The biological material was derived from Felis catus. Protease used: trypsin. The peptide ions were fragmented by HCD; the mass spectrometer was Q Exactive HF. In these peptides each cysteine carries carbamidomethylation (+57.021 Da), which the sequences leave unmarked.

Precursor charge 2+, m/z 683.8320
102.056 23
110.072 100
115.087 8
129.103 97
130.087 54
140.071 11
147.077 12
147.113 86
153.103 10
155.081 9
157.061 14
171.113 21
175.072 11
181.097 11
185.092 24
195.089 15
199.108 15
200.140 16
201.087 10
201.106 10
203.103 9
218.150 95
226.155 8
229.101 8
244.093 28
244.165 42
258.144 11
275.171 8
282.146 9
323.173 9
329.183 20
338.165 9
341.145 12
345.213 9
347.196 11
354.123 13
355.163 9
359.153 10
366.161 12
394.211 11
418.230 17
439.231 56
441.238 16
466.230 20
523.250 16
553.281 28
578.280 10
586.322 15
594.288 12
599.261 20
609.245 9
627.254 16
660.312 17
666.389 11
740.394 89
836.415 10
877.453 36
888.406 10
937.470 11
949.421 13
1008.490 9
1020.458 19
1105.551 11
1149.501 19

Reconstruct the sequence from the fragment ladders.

The precursor sits at m/z 683.8320 with charge 2+, so the neutral mass is 1365.649 Da.

y series, C-terminal residue first, counted from water plus a proton (19.018):
y1 147.113: +128.095 = K
y2 218.150: +71.037 = A
y3 347.196: +129.046 = E
y4 418.230: +71.034 = A
y6 586.322: +168.092 = tentatively A + P, order unknown
y8 740.394: +154.072 = tentatively G + P, order unknown
y9 877.453: +137.059 = H
y10 1008.490: +131.037 = M
y11 1105.551: +97.061 = P
Step from the final y ion to the whole peptide (MH+): 261.11 = tentatively F + N, order unknown

The b ladder begins at 1.007 (a proton) and is read from the N-terminus:
b2 175.072: +174.065 = a gap consistent with S + S
b4 359.153: +184.081 = tentatively P + S, order unknown
b6 627.254: +268.101 = tentatively H + M, order unknown
b(n) 949.421: +322.167 = residues left unassigned
b(n) 1020.458: +71.037 = A
b(n) 1149.501: +129.043 = E
Last b ion to whole peptide (MH+, less water): 199.15 = tentatively A + K, order unknown

Across the two ladders, b 175.072 to the complement of y 1105.551: 87.04 = S

These steps get as far as [gap 174.065]SPMH[gap 154.072][gap 168.092]AEAK, leaving the gaps open.

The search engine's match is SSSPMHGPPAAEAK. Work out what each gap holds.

174.065: SS, 174.064 by calculation
154.072: GP, 154.074 by calculation
168.092: PA, 168.090 by calculation
Whole peptide: calculated 1365.635 Da, measured 1365.649.

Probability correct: 98%
Peak assignments:
imm. H 110.072
y1-H2O 129.103
y2 218.150
y8 740.394
y1 147.113
y9++ 439.231
y1-NH3 130.087
y9 877.453
y11++ 553.281
b3-H2O 244.093
int SP 185.092
imm. E 102.056
int PPAAE 466.230
a6 599.261
y3-H2O 329.183
b11 1020.458
b12 1149.501
y4 418.230
y2-H2O 200.140
b6 627.254
y6 586.322
int HG 195.089
b2-H2O 157.061
b10 949.421
b4-H2O 341.145
int PMH 366.161
a2 147.077
b2 175.072
y3 347.196
y11 1105.551
int PM-CO 201.106
int AE 201.087
b4 359.153
int GP 155.081
b6-H2O 609.245
y10 1008.490
int GPPA 323.173
int PM 229.101